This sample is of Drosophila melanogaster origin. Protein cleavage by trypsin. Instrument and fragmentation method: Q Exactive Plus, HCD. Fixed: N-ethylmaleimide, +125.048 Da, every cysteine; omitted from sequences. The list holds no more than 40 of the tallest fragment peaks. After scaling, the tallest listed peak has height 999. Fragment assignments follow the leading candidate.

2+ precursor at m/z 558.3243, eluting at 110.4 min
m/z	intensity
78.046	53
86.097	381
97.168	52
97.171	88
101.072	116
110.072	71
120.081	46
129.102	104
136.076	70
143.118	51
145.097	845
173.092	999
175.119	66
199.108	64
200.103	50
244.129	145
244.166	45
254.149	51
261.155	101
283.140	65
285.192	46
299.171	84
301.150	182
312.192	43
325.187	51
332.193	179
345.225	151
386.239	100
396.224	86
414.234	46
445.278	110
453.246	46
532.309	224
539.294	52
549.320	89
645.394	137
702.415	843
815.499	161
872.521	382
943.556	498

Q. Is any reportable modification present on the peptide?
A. No, none.

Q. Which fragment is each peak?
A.
imm. L/I	86.097
y1-H2O	129.102
a2	145.097
b2	173.092
int AAG	200.103
b3	244.129
y3	261.155
b4-H2O	283.140
int AGLG	299.171
b4	301.150
y4	332.193
a5	386.239
b5-H2O	396.224
b5	414.234
y5	445.278
b6-H2O	453.246
y6	532.309
precursor-H2O 2+	549.320
y7	645.394
y8	702.415
y9	815.499
y10	872.521
y11	943.556

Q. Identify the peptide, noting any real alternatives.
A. TAAGLGLSIAGGK (99%)